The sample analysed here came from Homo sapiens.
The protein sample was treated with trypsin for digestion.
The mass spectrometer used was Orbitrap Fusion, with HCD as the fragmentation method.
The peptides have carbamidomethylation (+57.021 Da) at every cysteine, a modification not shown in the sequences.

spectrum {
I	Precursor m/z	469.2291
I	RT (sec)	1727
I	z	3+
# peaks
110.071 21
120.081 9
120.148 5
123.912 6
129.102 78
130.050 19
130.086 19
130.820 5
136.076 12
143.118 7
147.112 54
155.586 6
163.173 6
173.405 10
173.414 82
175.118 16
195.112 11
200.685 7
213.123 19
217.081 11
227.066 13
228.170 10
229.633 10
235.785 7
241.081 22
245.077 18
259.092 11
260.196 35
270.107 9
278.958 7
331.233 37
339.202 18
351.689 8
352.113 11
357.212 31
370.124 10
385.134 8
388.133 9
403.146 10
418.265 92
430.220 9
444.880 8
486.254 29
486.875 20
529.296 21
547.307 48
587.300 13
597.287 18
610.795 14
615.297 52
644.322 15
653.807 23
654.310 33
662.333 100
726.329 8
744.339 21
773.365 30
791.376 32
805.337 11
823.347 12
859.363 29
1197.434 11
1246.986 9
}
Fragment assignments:
* 147.112 = y1 +K
* 260.196 = y2 +L
* 331.233 = y3 +A
* 418.265 = y4 +S
* 547.307 = y5 +E
* 662.333 = y6 +D
* 791.376 = y7 +E
* 228.170 = b2 +KV
* 357.212 = b3 +E
* 486.254 = b4 +E
* 615.297 = b5 +E
* 744.339 = b6 +E
* 859.363 = b7 +D
* 129.102 = y1-H2O
* 130.086 = y1-NH3
* 529.296 = y5-H2O
* 644.322 = y6-H2O
* 773.365 = y7-H2O
* 339.202 = b3-H2O
* 597.287 = b5-H2O
* 726.329 = b6-H2O
* 587.300 = a5
* 217.081 = ES internal
* 227.066 = ED-H2O internal
* 241.081 = EE-H2O internal
* 245.077 = ED internal
* 259.092 = EE internal
* 370.124 = EEE-H2O internal
* 388.133 = EEE internal
* 403.146 = DESA internal
Putative peptide: KVEEEEDESALK
How sure: very high, 99%
Mods: none; Formula: C58H96N14O26; Bonds covered: 10 of 11; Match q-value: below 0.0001; Protein: DNA replication licensing factor MCM6 (MCM6, Q14566); Position in protein: 733-744; Protein's organism: Homo sapiens